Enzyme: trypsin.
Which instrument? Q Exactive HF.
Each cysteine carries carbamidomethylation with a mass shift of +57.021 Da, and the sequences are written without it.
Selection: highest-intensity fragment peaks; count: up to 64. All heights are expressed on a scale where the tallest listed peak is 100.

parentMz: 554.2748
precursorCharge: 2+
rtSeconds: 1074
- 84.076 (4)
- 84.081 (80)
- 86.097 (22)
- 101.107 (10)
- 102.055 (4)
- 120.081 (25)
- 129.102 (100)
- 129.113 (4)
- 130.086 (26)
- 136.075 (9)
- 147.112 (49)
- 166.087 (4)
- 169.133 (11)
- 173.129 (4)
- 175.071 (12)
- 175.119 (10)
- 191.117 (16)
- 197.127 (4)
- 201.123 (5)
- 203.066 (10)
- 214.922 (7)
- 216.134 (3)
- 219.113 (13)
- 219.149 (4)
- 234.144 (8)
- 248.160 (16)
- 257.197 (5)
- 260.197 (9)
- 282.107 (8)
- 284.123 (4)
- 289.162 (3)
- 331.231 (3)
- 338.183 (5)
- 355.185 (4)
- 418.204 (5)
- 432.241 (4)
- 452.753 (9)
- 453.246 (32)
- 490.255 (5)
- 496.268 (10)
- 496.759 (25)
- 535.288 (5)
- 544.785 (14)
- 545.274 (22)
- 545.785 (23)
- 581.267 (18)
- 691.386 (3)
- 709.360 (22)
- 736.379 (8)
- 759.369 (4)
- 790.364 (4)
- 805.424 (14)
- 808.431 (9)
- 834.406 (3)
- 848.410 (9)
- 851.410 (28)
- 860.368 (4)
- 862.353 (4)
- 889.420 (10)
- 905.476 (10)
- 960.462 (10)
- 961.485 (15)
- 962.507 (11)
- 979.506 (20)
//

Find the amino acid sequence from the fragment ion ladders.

Precursor record: m/z 554.2748 | charge 2+ | neutral mass 1106.535 Da.

From the C-terminus, the y series, with water plus one proton (19.018) as its origin:
y1 175.119: +156.101 = R
y ion 289.162: +114.043 = a gap consistent with N, or G + G
y ion 418.204: +129.042 = E
y ion 581.267: +163.063 = Y
y ion 709.360: +128.093 = K
y ion 808.431: +99.071 = V
y ion 905.476: +97.045 = P
From: last y ion; to: whole peptide (MH+); difference: 202.07 = a gap consistent with A + M, or D + S

These singly charged ions give only part of the sequence: <gap 202.07>PVKYE<gap 114.043>R.

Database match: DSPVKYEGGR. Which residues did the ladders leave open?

The gap of 202.07 is DS, calculated 202.059.
The gap of 114.043 is GG, calculated 114.043.
Calculated mass 1106.536 Da; observed 1106.535 Da.

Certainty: very strong
Identified fragments: 84.081 [imm K-NH3]; 101.107 [imm K]; 102.055 [imm E]; 129.113 [imm R]; 136.075 [imm Y]; 175.071 [a(2)]; 175.119 [y(1)]; 203.066 [b(2)]; 282.107 [b(3)-H2O]; 289.162 [y(3)]; 355.185 [y(6)²⁺]; 418.204 [y(4)]; 453.246 [y(8)²⁺]; 496.759 [y(9)²⁺]; 545.274 [p-H2O²⁺]; 581.267 [y(5)]; 709.360 [y(6)]; 808.431 [y(7)]; 905.476 [y(8)]
Likely also present: KKDFEEALK (2+), giving 147.112 [y(1)]; 257.197 [b(2)]; 260.197 [y(2)]; 331.231 [y(3)]; 848.410 [b(7)]; 851.410 [y(7)]; 979.506 [y(8)]